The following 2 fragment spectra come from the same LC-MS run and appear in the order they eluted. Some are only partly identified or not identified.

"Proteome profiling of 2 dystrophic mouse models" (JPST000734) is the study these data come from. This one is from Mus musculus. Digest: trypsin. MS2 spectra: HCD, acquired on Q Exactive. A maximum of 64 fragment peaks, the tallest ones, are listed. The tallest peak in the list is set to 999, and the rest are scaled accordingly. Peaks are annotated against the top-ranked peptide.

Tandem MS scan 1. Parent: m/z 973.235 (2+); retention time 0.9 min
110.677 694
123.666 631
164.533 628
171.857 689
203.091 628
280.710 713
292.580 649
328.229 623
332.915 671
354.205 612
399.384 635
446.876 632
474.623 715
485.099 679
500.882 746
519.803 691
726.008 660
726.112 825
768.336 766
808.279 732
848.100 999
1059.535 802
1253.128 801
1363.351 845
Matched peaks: none
Plausible peptides: no reliable match
Observed mass: 1944.455 Da

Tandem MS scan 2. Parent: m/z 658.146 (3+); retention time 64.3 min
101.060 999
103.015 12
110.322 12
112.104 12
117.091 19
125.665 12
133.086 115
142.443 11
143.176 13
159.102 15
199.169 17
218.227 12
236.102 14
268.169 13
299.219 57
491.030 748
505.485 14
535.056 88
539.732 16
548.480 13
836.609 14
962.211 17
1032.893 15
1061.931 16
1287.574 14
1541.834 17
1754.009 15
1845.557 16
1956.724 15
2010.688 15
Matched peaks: none
Plausible peptides: unidentified
Observed mass: 1971.416 Da